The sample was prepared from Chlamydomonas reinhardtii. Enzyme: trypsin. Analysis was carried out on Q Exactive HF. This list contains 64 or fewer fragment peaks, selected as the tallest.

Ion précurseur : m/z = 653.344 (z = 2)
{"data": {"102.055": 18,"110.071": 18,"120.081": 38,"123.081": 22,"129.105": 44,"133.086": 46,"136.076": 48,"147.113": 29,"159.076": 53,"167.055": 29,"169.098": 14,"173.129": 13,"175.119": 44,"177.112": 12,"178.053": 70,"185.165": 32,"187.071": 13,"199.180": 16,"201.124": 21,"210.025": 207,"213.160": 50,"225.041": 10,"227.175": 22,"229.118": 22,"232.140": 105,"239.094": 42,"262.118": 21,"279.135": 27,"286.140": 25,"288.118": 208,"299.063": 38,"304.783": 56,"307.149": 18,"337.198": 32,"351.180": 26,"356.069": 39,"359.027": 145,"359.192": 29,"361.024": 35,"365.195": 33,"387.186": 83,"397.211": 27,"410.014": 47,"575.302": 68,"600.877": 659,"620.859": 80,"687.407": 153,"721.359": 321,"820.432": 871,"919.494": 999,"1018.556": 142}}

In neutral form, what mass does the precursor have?
1304.673 Da, found by subtracting 1.00728 from the m/z and multiplying the difference by 2.

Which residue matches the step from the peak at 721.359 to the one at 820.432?
Measured gap 99.073 versus residue mass 99.068: a match to valine (V).

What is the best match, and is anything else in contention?
TGEVVVFNLDGR
Posterior probability: 0.99
Runners-up: none close

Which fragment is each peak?
102.055: imm E | 120.081: imm F | 159.076: b2 | 175.119: y1 | 187.071: GE internal | 201.124: EV-CO internal | 229.118: EV internal | 232.140: y2 | 262.118: FN internal | 286.140: GEV internal | 288.118: b3 | 359.192: a4 | 387.186: b4 | 721.359: y6 | 820.432: y7 | 919.494: y8 | 1018.556: y9

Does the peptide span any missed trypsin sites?
Count: 0.

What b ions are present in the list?
b2, b3 and b4.

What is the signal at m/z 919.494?
Peak m/z 919.494 -> y8: the last 8 residues (VVFNLDGR), charge 1+.

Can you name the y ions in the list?
y1, y2, y6, y7, y8 and y9.